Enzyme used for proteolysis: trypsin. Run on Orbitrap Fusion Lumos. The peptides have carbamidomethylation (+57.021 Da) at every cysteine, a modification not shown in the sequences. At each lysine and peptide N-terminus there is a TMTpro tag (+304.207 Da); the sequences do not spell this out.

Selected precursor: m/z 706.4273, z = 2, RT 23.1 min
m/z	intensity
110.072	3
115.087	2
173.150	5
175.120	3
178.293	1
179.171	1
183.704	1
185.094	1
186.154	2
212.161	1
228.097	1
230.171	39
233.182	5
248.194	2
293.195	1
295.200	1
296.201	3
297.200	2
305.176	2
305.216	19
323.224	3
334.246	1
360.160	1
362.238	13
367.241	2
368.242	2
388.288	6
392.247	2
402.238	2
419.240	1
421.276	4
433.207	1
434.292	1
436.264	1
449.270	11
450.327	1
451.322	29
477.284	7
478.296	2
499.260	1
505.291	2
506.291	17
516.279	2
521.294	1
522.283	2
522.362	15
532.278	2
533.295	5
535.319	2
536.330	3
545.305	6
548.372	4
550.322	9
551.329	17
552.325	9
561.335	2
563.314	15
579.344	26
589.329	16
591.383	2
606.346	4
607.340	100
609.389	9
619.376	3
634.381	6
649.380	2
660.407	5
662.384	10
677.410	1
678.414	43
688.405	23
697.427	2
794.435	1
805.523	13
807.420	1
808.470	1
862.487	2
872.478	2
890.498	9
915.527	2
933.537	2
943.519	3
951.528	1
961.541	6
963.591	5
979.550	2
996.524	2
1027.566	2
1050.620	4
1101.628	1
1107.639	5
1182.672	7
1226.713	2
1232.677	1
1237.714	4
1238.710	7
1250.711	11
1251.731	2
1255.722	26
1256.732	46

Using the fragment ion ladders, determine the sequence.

Precursor at m/z 706.4273 and 2+, hence neutral mass 1410.840 Da.

y fragments, read from the C-terminus, starting with one water and one proton (19.018):
y1 451.322: +432.304 = K(+304.21)
y2 522.362: +71.040 = A
y3 609.389: +87.027 = S
y5 805.523: +196.134 = a gap (could be P + V, in either order)
y7 963.591: +158.068 = a gap (could be A + S, or G + T, in either order)
y8 1050.620: +87.029 = S
Last y -> MH+ (whole peptide): 361.23 = G with the terminal +304.21

We read the b series from the N-terminus, starting from a proton (1.007):
b1 362.238: +361.231 = G with the terminal +304.21
b2 449.270: +87.032 = S
b3 506.291: +57.021 = G
b4 607.340: +101.049 = T
b 890.498: +283.158 = a gap (residues unknown)
b 961.541: +71.043 = A
Step from the final b ion to the whole peptide (MH+ - H2O): 432.30 = K(+304.21)

What the steps support is GSGT<196.134>SAK; they leave the rest open.

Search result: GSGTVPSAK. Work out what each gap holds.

VP weighs 196.121, for the gap of 196.134.
The peptide's calculated mass is 1410.833 Da.

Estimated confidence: firm
Interpreted peaks:
* 607.340 = b4
* 451.322 = y1
* 579.344 = a4
* 688.405 = b5-H2O
* 305.216 = tag ion
* 506.291 = b3
* 589.329 = b4-H2O
* 522.362 = y2
* 805.523 = y5
* 362.238 = b1
* 449.270 = b2
* 890.498 = b7
* 609.389 = y3
* 961.541 = b8
* 963.591 = y7
* 421.276 = a2
* 1050.620 = y8
* 943.519 = b8-H2O
* 872.478 = b7-H2O
* 933.537 = a8
* 478.296 = a3
* 697.427 = precursor-H2O 2+
* 591.383 = y3-H2O
* 334.246 = a1
* 434.292 = y1-NH3